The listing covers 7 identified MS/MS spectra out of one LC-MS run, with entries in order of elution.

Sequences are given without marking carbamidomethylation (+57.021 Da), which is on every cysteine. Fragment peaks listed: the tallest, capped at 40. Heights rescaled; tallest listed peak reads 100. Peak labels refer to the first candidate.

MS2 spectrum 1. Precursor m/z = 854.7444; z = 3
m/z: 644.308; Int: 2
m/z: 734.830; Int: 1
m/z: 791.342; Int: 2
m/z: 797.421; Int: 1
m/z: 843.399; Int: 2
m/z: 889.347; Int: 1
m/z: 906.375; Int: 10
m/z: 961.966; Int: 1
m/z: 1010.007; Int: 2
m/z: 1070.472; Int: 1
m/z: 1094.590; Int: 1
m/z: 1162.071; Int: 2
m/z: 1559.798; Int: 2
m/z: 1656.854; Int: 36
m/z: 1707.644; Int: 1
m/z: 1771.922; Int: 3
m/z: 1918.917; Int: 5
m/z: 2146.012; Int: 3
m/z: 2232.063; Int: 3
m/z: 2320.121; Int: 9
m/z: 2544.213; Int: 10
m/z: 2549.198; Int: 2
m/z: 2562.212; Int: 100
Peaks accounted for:
m/z 2562.21: parent
m/z 1656.85: y15
m/z 906.38: b8
m/z 2320.12: y21
m/z 1918.92: y17
m/z 2146.01: y19
m/z 644.31: b6
m/z 1559.80: y14
m/z 791.34: b7
m/z 734.83: b13++
m/z 889.35: b8-NH3
m/z 797.42: y7
Top hit: NQSSQVM[Oxidation]DPPPDRPAEPEPADLR
Reliability: 0.90
Modified residues: oxidation on M7
Theoretical neutral mass: 2561.1816 Da
Protein match: Isoform 3 of TNFAIP3-interacting protein 1 (Tnip1, Q9WUU8-3)
Position in protein: 620-642
Taxon: Mus musculus

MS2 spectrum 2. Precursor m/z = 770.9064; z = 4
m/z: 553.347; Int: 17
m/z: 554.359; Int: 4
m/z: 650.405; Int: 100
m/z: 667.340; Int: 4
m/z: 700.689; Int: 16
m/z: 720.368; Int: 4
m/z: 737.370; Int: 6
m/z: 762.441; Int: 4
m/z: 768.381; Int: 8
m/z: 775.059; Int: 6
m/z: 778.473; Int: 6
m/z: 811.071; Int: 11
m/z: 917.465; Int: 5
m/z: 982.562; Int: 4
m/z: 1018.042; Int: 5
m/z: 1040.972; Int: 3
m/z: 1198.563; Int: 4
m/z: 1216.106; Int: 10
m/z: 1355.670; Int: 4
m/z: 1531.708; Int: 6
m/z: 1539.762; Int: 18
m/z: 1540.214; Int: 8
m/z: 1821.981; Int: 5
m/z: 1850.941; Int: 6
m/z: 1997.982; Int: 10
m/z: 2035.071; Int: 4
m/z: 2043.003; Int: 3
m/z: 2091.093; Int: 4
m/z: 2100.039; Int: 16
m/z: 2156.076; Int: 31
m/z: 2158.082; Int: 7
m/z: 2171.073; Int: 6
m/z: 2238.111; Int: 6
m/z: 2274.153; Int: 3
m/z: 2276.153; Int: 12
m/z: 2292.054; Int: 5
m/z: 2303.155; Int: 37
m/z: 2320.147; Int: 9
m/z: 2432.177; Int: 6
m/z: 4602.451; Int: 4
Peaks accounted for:
m/z 650.41: y6
m/z 2303.16: b21
m/z 2156.08: b20
m/z 553.35: y5
m/z 811.07: b22+++
m/z 1997.98: b18
m/z 1216.11: b22++
m/z 768.38: b21+++
m/z 1850.94: b17
m/z 737.37: b6
m/z 778.47: y7
m/z 917.47: b17-NH3++
m/z 982.56: y9
Top hit: LM[Oxidation]HPIEPGDKRPTTSSSFTGFQPPPLAR
Reliability: 0.90
Modified residues: oxidation on M2
Theoretical neutral mass: 3079.5549 Da
Protein match: Differentially expressed in FDCP 6 (Def6, Q8C2K1)
Position in protein: 550-577
Taxon: Mus musculus

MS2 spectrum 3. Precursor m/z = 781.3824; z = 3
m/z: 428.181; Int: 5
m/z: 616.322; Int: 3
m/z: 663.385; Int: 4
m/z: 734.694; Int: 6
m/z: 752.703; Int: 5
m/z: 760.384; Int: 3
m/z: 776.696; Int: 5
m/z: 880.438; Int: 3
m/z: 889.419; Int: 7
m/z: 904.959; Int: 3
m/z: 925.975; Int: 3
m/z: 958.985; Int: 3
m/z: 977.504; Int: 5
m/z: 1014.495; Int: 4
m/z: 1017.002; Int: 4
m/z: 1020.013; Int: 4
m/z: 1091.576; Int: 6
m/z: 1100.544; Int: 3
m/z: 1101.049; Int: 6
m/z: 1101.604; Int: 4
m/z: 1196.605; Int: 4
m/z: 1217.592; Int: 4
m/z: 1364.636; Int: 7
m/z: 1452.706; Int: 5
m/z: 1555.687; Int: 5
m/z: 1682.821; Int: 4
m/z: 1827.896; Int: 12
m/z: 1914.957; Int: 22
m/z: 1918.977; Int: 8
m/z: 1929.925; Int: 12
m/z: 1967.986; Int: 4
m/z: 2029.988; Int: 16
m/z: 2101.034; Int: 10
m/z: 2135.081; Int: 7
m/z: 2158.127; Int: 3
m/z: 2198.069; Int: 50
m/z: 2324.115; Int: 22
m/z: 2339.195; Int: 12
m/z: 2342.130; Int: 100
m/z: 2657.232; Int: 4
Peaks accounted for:
m/z 2342.13: parent
m/z 2198.07: y20
m/z 1914.96: y17
m/z 2029.99: y18
m/z 1827.90: y16
m/z 2101.03: y19
m/z 1364.64: b13
m/z 428.18: b5
m/z 1196.61: y11
Top hit: SGPADSFNDRVFASEM[Oxidation]NAGIIK
Reliability: 0.90
Modified residues: oxidation on M16
Theoretical neutral mass: 2341.1009 Da
Protein match: Leucine--tRNA ligase, cytoplasmic (Lars1, Q8BMJ2)
Position in protein: 788-809
Taxon: Mus musculus

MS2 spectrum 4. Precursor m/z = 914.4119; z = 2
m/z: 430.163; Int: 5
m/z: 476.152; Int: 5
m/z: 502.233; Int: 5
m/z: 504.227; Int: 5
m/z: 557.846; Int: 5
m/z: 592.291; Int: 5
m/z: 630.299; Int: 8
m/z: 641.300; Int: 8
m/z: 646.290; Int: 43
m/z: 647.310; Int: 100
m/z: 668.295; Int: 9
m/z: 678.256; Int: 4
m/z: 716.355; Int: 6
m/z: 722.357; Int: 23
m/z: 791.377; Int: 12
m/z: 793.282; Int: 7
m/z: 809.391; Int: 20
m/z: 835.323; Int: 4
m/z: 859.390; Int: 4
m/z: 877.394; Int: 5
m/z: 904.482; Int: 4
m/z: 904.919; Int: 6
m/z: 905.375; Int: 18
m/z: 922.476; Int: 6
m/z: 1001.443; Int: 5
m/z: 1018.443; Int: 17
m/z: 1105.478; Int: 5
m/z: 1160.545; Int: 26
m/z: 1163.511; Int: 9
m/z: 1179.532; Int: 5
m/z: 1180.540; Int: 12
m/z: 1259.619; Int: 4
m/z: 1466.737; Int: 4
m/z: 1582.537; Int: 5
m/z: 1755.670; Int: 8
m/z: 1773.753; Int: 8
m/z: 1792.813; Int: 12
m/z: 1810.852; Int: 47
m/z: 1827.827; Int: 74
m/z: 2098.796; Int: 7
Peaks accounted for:
m/z 1827.83: parent
m/z 1160.55: y10
m/z 668.30: b6
m/z 630.30: y11++
m/z 716.36: y6
m/z 502.23: y4
m/z 1259.62: y11
Top hit: FFGGCVPEM[Oxidation]ALTPDDR
Reliability: 0.90
Modified residues: oxidation on M9
Theoretical neutral mass: 1826.7968 Da
Protein match: Methionine--tRNA ligase, cytoplasmic (Mars1, Q68FL6)
Position in protein: 666-681
Taxon: Mus musculus

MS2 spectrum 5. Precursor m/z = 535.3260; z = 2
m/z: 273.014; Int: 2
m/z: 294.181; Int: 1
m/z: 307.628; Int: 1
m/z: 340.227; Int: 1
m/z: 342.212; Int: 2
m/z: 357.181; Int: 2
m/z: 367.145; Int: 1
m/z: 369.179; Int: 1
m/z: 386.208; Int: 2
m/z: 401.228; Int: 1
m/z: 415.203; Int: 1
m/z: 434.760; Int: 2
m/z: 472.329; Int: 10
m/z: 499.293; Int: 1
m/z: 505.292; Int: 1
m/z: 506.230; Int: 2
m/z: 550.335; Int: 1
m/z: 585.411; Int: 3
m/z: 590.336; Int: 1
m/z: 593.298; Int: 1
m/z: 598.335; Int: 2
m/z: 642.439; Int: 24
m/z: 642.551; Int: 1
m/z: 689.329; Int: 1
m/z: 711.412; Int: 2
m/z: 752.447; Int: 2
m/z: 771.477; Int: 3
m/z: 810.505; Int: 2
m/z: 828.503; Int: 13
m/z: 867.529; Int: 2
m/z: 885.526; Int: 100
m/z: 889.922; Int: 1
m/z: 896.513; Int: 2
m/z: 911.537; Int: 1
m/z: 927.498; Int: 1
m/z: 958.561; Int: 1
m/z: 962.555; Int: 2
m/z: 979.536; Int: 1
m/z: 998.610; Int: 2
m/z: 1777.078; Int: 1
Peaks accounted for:
m/z 885.53: y9
m/z 642.44: y6
m/z 828.50: y8
m/z 472.33: y4
m/z 771.48: y7
m/z 585.41: y5
m/z 357.18: internal LGGE
m/z 711.41: b8
m/z 998.61: y10
Top hit: ALGGEGLLALR
Reliability: 0.99
Modified residues: none
Theoretical neutral mass: 1068.6291 Da
Protein match: tRNA (guanosine(18)-2'-O)-methyltransferase TARBP1 (Tarbp1, E9Q368)
Position in protein: 462-472
Taxon: Mus musculus

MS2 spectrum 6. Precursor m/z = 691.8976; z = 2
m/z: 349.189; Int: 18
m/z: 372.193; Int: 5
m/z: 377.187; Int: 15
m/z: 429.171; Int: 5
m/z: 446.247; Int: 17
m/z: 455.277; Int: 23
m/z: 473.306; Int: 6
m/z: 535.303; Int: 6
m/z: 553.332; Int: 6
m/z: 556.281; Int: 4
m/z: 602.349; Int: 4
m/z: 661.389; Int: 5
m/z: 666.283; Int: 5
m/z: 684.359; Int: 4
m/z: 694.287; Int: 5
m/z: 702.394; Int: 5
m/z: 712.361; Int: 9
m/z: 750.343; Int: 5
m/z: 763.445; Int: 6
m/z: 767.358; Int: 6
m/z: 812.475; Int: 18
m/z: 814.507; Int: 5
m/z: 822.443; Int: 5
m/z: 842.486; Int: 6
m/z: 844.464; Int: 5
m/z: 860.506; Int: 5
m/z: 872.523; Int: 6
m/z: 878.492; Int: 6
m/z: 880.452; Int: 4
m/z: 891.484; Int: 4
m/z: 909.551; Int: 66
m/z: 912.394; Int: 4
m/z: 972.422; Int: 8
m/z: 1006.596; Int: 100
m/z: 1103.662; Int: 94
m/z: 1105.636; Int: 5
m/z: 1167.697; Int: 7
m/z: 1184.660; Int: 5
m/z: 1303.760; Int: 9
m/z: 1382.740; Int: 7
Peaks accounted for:
m/z 1006.60: y10
m/z 1103.66: y11
m/z 909.55: y9
m/z 455.28: y9++
m/z 349.19: a4
m/z 812.48: y8
m/z 377.19: b4
m/z 473.31: y5
m/z 602.35: y6
Top hit: [Gln->pyro-Glu]-QPAPPPPLEAAALK
Reliability: 0.90
Modified residues: cyclisation to pyroglutamate on the N-terminus
Theoretical neutral mass: 1381.7606 Da
Protein match: Kinectin (Ktn1, Q61595)
Position in protein: 151-164
Taxon: Mus musculus

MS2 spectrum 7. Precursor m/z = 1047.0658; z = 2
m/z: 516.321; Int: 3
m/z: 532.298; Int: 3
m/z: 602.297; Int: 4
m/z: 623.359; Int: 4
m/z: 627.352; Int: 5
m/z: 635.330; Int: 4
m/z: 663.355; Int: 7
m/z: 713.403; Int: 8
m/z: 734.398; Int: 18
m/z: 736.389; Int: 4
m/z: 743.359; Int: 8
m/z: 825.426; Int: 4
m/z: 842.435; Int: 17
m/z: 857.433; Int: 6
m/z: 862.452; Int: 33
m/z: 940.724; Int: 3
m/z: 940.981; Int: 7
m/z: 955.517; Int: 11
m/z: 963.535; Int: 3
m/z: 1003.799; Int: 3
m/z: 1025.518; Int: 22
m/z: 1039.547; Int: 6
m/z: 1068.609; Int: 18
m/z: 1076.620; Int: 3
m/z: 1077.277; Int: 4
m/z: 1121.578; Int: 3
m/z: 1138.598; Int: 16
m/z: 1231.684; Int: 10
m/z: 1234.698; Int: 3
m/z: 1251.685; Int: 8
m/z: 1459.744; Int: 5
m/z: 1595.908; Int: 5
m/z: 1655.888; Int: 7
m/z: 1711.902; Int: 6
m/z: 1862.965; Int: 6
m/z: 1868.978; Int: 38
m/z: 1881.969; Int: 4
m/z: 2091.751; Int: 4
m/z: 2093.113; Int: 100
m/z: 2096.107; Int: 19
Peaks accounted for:
m/z 2093.11: parent
m/z 862.45: y7
m/z 1025.52: y8
m/z 734.40: y6
m/z 1068.61: b10
m/z 842.44: b8
m/z 1138.60: y9
m/z 955.52: b9
m/z 1251.69: y10
m/z 663.36: y5
m/z 940.98: y16++
m/z 1862.97: y16-H2O
m/z 1121.58: y9-NH3
m/z 516.32: y4
Top hit: VIAVDQSEILYQAM[Oxidation]DIIR
Reliability: 0.90
Modified residues: oxidation on M14
Theoretical neutral mass: 2092.0874 Da
Protein match: Protein arginine N-methyltransferase 3 (Prmt3, Q922H1)
Position in protein: 278-295
Taxon: Mus musculus

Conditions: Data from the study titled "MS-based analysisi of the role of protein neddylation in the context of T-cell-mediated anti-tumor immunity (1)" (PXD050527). The material is from Mus musculus. The study asks how protein neddylation (NEDD8 conjugation, dependent on NAE1) shapes CD8+ T-cell anti-tumor function. Proteomes of activated NAE1-knockout CD8+ T cells and of CD8+ T cells treated with the neddylation inhibitor MLN4924 were compared with controls, and NEDD8 interactors were examined. The digest was prepared with trypsin. MS instrument: timsTOF Pro.